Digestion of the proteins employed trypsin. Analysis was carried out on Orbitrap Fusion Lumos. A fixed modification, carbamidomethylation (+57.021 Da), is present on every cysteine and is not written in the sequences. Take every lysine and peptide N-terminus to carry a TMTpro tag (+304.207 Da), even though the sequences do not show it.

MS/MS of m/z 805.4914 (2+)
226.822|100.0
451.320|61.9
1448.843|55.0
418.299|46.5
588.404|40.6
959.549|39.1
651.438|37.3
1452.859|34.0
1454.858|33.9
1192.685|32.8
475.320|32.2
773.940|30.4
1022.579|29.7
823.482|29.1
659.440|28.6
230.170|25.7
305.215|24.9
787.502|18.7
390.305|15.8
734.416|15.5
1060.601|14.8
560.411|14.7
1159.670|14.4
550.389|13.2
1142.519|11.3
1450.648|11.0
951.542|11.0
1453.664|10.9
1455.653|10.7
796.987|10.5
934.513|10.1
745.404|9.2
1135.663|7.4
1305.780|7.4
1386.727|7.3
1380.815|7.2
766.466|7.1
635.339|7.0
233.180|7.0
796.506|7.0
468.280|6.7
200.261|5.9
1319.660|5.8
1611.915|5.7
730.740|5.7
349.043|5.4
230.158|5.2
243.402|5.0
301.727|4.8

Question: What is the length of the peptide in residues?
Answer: 10 amino acid residues.

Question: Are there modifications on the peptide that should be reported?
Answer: No.

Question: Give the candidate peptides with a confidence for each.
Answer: {"LGIAQGDTVK": "99%"}

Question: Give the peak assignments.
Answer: 305.22 -> cleaved tag, 390.31 -> a1, 418.30 -> b1, 451.32 -> y1, 475.32 -> b2, 550.39 -> y2, 560.41 -> a3, 588.40 -> b3, 651.44 -> y3, 659.44 -> b4, 766.47 -> y4, 787.50 -> b5, 796.99 -> parent-NH3²⁺, 823.48 -> y5, 934.51 -> y6-NH3, 951.54 -> y6, 959.55 -> b7, 1022.58 -> y7, 1060.60 -> b8, 1135.66 -> y8, 1159.67 -> b9, 1192.69 -> y9

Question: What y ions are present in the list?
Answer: y1, y2, y3, y4, y5, y6, y7, y8 and y9.